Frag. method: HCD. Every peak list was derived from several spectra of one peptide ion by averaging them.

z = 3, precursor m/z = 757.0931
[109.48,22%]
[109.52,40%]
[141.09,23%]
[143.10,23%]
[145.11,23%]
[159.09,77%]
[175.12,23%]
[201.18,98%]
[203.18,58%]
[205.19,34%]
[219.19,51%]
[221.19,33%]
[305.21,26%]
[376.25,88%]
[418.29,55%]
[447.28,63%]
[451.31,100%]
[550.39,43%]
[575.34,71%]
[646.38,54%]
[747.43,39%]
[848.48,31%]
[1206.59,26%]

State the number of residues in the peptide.
A total of 15 residues.

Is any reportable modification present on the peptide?
Yes; an iTRAQ 8-plex tag on the N-terminus and an iTRAQ 8-plex tag on K15.

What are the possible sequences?
[iTRAQ8plex]-AAQATTQDDLLTWVK[iTRAQ8plex]
Confidence: 0.99
Also possible: n/a

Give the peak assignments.
451.31 = y1, 550.39 = y2, 376.25 = b1, 447.28 = b2, 575.34 = b3, 646.38 = b4, 747.43 = b5, 848.48 = b6, 1206.59 = b9, 159.09 = imm(W), 305.21 = cleaved tag

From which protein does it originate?
Probable lactoylglutathione lyase, chloroplastic (At1g67280, Q8W593), residues 69 to 83.

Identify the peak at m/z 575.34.
m/z 575.34 is assigned as b3, that is, the first 3 residues (AAQ), charge 1+.

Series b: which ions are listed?
b1, b2, b3, b4, b5, b6 and b9.

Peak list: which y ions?
y1 and y2.